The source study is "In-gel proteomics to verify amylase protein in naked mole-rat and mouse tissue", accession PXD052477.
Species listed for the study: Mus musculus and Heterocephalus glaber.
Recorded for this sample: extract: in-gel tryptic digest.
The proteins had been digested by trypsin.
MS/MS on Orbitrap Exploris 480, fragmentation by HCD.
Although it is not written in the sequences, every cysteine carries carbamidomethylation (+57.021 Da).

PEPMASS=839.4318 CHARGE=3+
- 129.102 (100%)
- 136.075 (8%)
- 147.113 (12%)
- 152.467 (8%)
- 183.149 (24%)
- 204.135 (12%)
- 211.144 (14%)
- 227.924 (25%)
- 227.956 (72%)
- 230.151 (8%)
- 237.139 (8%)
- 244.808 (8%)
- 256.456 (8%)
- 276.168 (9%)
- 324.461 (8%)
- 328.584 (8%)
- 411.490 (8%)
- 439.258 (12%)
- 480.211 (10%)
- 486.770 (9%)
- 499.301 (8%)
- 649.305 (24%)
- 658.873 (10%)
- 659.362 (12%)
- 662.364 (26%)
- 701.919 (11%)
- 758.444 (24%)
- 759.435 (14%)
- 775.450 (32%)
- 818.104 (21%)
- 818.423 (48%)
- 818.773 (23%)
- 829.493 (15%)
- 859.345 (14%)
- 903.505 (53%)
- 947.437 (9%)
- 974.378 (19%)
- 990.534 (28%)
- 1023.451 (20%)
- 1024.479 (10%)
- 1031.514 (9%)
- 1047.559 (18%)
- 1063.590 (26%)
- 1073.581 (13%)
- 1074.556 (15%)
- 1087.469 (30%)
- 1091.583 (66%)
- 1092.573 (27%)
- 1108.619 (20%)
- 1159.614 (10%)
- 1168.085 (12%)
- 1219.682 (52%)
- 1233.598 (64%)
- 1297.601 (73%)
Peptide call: RIQTYLQSTKPIIDSYEEM(ox)GK
Estimated probability: 99%
Formula: C110H178N28O37S | Mass error: +4.3 ppm | Explained intensity: 62% | Backbone bonds with an ion: 14 of 20 | Precursor neutral mass: 2515.274 Da | Order taken from the database: R1-T4, S15-E17, E18-M19
Peak annotations: y1-H2O = 129.10, imm. Y = 136.08, y1 = 147.11, internal-PI-CO = 183.15, y2 = 204.14, internal-PI = 211.14, internal-TK = 230.15, internal-PIID = 439.26, y4 = 480.21, b8-H2O++ = 486.77, b4 = 499.30, y11++ = 649.31, b11++ = 658.87, b5 = 662.36, b6 = 775.45, y7 = 859.35, b7 = 903.51, y8 = 974.38, b8 = 990.53, a9 = 1063.59, b9-H2O = 1073.58, b9-NH3 = 1074.56, y9 = 1087.47, b9 = 1091.58, b10 = 1219.68, y11-CH4SO = 1233.60, y11 = 1297.60